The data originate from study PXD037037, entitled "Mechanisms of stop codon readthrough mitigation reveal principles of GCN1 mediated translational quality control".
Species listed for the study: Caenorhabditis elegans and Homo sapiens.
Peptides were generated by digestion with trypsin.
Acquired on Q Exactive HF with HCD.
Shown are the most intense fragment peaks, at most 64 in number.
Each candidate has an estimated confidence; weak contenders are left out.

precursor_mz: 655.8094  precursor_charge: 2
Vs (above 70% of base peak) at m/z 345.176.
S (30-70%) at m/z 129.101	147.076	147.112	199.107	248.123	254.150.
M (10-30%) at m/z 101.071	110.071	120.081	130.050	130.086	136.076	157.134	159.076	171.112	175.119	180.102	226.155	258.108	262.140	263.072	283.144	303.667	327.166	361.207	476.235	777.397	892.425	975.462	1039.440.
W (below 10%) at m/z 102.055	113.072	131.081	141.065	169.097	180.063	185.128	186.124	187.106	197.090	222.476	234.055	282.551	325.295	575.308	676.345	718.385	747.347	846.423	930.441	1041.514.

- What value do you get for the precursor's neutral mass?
  Applying (m/z − 1.00728) × 2 yields 1309.604 Da.

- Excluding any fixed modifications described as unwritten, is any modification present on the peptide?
  Yes, the peptide carries oxidation on M4.

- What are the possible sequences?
  1. GTIM[+15.9949]DTTVDVDK | 99%

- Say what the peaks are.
  y1-H2O = 129.101, y1-NH3 = 130.086, a2 = 131.081, b2-H2O = 141.065, y1 = 147.112, b2 = 159.076, b3-H2O = 254.150, y2 = 262.140, y3 = 361.207, y4 = 476.235, y5 = 575.308, y6 = 676.345, y7 = 777.397, y8 = 892.425, y9-CH4SO = 975.462

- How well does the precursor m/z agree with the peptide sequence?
  Error in ppm: -2.2 (calculated m/z 655.8109).

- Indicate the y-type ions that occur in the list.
  y1, y2, y3, y4, y5, y6, y7 and y8.